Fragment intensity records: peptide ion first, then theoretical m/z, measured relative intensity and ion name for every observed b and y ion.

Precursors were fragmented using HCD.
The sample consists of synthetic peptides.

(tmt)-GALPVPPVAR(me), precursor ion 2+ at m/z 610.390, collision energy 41
189.135[96.0] = y1
260.172[7.0] = y2
287.192[37.0] = b1
358.229[99.0] = b2
456.293[5.0] = y4
471.313[100.0] = b3
553.346[30.0] = y5
568.366[20.0] = b4
652.414[4.0] = y6
667.434[55.0] = b5
749.467[28.0] = y7
862.551[3.0] = y8

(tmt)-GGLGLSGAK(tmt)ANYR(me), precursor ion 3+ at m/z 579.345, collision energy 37
189.135[85.0] = y1
287.192[16.0] = b1
344.213[17.0] = b2
352.198[11.0] = y2
447.772[6.0] = y5^2
457.297[25.0] = b3
466.241[6.0] = y3
483.290[8.0] = y6^2
511.801[21.0] = y7^2
514.319[73.0] = b4
537.278[16.0] = y4
555.317[30.0] = y8^2
600.379[54.0] = b9^2
611.859[11.0] = y9^2
627.403[43.0] = b5
635.898[38.0] = b10^2
640.370[36.0] = y10^2
692.919[100.0] = b11^2
696.912[16.0] = y11^2
714.435[15.0] = b6
725.422[23.0] = y12^2
771.456[14.0] = b7
774.451[36.0] = b12^2
842.493[9.0] = b8
894.536[6.0] = y5
1022.594[8.0] = y7
1109.626[16.0] = y8
1222.711[3.0] = y9
1279.732[4.0] = y10

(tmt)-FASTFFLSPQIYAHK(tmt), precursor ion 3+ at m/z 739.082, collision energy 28
257.171[21.0] = y2^2
292.690[7.0] = y3^2
374.221[17.0] = y4^2
376.276[38.0] = y1
377.239[3.0] = b1
430.763[11.0] = y5^2
448.276[6.0] = b2
513.335[47.0] = y2
535.308[4.0] = b3
543.319[100.0] = y7^2
584.372[32.0] = y3
586.835[25.0] = y8^2
636.355[4.0] = b4
643.377[4.0] = y9^2
716.911[9.0] = y10^2
747.435[59.0] = y4
783.424[27.0] = b5
860.519[14.0] = y5
920.485[6.0] = b14^2
930.492[31.0] = b6
1043.576[22.0] = b7
1085.630[23.0] = y7
1130.608[44.0] = b8
1355.720[4.0] = b10

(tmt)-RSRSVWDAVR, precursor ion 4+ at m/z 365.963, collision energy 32
173.116[2.0] = y3^2
175.119[52.0] = y1
193.639[4.0] = b1^2
210.473[10.0] = b3^3
237.155[1.0] = b2^2
239.484[19.0] = b4^3
272.506[5.0] = b5^3
274.187[31.0] = y2
315.206[4.0] = b3^2
334.533[10.0] = b6^3
345.224[80.0] = y3
358.722[9.0] = b4^2
372.875[100.0] = b7^3
373.203[51.0] = y6^2
396.554[12.0] = b8^3
408.256[15.0] = b5^2
429.577[2.0] = b9^3
460.251[69.0] = y4
501.296[6.0] = b6^2
538.286[6.0] = y9^2
558.809[37.0] = b7^2
594.328[9.0] = b8^2
646.331[11.0] = y5
745.399[4.0] = y6
832.431[2.0] = y7

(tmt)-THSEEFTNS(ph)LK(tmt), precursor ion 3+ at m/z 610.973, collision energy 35
234.642[10.0] = b2^2
278.158[16.0] = b3^2
328.683[12.0] = y3^2
331.218[10.0] = b1
342.679[37.0] = b4^2
376.276[95.0] = y1
407.201[100.0] = b5^2
468.277[27.0] = b2
480.735[25.0] = b6^2
489.360[33.0] = y2
531.259[5.0] = b7^2
555.309[12.0] = b3
656.358[11.0] = y3
684.351[20.0] = b4
770.401[3.0] = y4
813.394[32.0] = b5
960.462[9.0] = b6

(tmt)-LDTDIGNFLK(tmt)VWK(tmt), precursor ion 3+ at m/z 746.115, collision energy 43
343.254[37.0] = b1
376.276[80.0] = y1
458.281[74.0] = b2
509.844[10.0] = y4^2
559.329[10.0] = b3
562.355[86.0] = y2
566.386[11.0] = y5^2
639.921[7.0] = y6^2
661.423[41.0] = y3
674.356[100.0] = b4
725.453[6.0] = y8^2
781.995[17.0] = y9^2
787.440[29.0] = b5
788.461[38.0] = b10^2
837.995[10.0] = b11^2
839.508[13.0] = y10^2
844.461[33.0] = b6
958.504[31.0] = b7
1018.681[11.0] = y4
1105.573[13.0] = b8
1218.657[12.0] = b9

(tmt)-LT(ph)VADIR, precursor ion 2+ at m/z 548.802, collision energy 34
175.119[11.0] = y1
288.203[100.0] = y2
343.254[7.0] = b1
474.267[1.0] = y4
524.268[3.0] = b2
573.336[6.0] = y5
623.337[2.0] = b3
809.401[15.0] = b5

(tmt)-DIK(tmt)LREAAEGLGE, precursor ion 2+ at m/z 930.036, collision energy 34
148.060[10.0] = y1
205.082[13.0] = y2
345.197[84.0] = b1
458.281[16.0] = b2
607.387[14.0] = b6^2
642.906[9.0] = b7^2
678.424[15.0] = b8^2
701.399[5.0] = y11^2
742.945[63.0] = b9^2
757.941[100.0] = y12^2
771.456[43.0] = b10^2
815.539[11.0] = b3
827.998[27.0] = b11^2
856.509[19.0] = b12^2
928.623[7.0] = b4
931.448[9.0] = y9
1044.532[10.0] = y10
1401.790[6.0] = y11
1514.874[18.0] = y12

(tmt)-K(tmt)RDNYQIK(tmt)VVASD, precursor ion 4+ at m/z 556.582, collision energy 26
134.045[11.2] = y1
221.077[41.3] = y2
286.857[2.5] = b3^3
292.114[17.5] = y3
324.871[2.5] = b4^3
391.182[8.8] = y4
421.912[11.2] = b6^3
459.607[5.0] = b7^3
490.251[3.8] = y5
578.693[43.8] = b8^3
611.715[78.8] = b9^3
644.738[100.0] = b10^3
668.417[97.5] = b11^3
697.428[23.8] = b12^3
847.509[3.8] = y6

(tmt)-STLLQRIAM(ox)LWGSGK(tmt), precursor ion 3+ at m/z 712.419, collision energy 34
376.276[25.0] = y1
433.297[25.0] = y2
520.329[25.0] = y3
577.351[100.0] = y4
763.430[50.0] = y5

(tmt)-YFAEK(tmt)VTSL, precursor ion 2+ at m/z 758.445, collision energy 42
132.102[2.0] = y1
219.134[5.0] = y2
393.234[100.0] = b1
540.302[49.0] = b2
549.323[44.0] = b5^2
598.858[16.0] = b6^2
611.339[34.0] = b3
649.381[10.0] = b7^2
692.897[4.0] = b8^2
740.382[44.0] = b4
776.508[18.0] = y5
905.551[8.0] = y6
976.588[10.0] = y7
1097.640[2.0] = b5
1123.656[13.0] = y8

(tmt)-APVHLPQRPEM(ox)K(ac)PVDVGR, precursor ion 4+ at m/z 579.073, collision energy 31
175.119[2.0] = y1
301.207[4.0] = b1
317.697[100.0] = b4^2
321.682[2.0] = y6^2
331.209[19.0] = y3
374.239[20.0] = b5^2
398.260[1.0] = b2
446.236[3.0] = y4
497.328[54.0] = b3
522.940[8.0] = y13^3
545.304[2.0] = y5
557.978[4.0] = b12^3
560.635[2.0] = y14^3
634.387[16.0] = b4
642.357[10.0] = y6
661.694[2.0] = b15^3
677.893[1.0] = b10^2
735.380[2.0] = y12^2
747.471[4.0] = b5
751.411[1.0] = b11^2
783.906[91.0] = y13^2
836.464[2.0] = b12^2
840.448[11.0] = y14^2
908.978[1.0] = y15^2

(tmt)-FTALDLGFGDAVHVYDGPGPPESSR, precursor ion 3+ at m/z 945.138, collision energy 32
175.119[14.0] = y1
262.151[2.0] = y2
336.669[2.0] = y6^2
349.183[13.0] = y3
377.239[8.0] = b1
478.286[6.0] = b2
549.323[12.0] = b3
575.278[5.0] = y5
662.407[15.0] = b4
672.331[13.0] = y6
699.326[22.0] = y13^2
729.353[7.0] = y7
748.860[3.0] = y14^2
777.434[49.0] = b5
784.379[5.0] = y15^2
787.414[36.0] = b13^2
826.405[22.0] = y8
836.948[18.0] = b14^2
883.427[100.0] = y9
890.518[25.0] = b6
918.480[7.0] = b15^2
947.540[31.0] = b7
975.994[13.0] = b16^2
998.454[21.0] = y10
1004.504[5.0] = b17^2
1081.541[3.0] = b19^2
1094.608[9.0] = b8
1151.630[4.0] = b9
1161.517[60.0] = y11
1260.585[28.0] = y12
1266.657[16.0] = b10
1337.694[18.0] = b11
1397.644[20.0] = y13
1436.762[30.0] = b12